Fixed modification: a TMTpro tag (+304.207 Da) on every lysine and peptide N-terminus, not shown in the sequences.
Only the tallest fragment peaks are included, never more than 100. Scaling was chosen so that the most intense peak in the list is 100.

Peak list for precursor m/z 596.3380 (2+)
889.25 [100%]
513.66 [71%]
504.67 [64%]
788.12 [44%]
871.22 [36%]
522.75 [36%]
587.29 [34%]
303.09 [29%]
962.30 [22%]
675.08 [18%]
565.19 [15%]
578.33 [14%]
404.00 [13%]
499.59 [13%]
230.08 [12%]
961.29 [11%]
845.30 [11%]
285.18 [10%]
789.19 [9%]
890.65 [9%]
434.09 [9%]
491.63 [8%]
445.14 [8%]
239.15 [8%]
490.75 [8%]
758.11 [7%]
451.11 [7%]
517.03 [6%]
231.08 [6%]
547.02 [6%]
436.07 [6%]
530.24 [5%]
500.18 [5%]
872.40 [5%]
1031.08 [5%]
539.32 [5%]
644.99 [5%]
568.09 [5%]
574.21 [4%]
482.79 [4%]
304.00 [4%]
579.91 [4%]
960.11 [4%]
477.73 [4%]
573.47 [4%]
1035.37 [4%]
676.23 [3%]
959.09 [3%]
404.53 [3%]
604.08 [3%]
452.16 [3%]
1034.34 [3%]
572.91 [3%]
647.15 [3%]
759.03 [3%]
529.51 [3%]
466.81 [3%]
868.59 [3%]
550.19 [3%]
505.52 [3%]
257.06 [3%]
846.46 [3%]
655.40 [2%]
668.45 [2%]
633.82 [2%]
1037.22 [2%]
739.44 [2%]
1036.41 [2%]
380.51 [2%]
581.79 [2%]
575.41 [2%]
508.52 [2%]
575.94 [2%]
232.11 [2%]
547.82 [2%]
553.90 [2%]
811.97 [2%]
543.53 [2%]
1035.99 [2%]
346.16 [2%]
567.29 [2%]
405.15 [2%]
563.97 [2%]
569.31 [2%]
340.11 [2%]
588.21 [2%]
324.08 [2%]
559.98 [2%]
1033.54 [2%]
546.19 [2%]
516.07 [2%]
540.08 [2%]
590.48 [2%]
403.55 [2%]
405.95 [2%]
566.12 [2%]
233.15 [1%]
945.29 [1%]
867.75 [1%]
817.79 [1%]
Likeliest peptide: ELGALTHF - secure, 99%
Modifications: only the fixed ones
Formula: C49[13C]7H87N11[15N]2O15
Mass error: -0.5 ppm
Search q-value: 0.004
Stretches of unproven order: none
Explained peaks:
y2	303.09
y3	404.00
b1	434.09
b7 2+	513.66
y4	517.03
b2	547.02
prec-H2O 2+	587.29
b3	604.08
y6	644.99
b4	675.08
b4 13C	676.23
y7	758.11
y7 13C	759.03
b5	788.12
b5 13C	789.19
b6-H2O	871.22
b6-H2O 13C	872.40
b6	889.25

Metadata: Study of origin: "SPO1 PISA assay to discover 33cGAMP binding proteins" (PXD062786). Species sampled: Bacillus phage SPO1. Sample details: material: phage-infected cell lysate; extract: soluble protein after heat treatment (PISA); multiplexed conditions: buffer control, 3′3′-cGAMP 200 µM, 3′3′-cGG 200 µM; heat gradient 48–58 °C. The protease used was trypsin. Which instrument and fragmentation? Orbitrap Eclipse and CID. Low-resolution MS/MS; allow 0.5 m/z on fragment masses.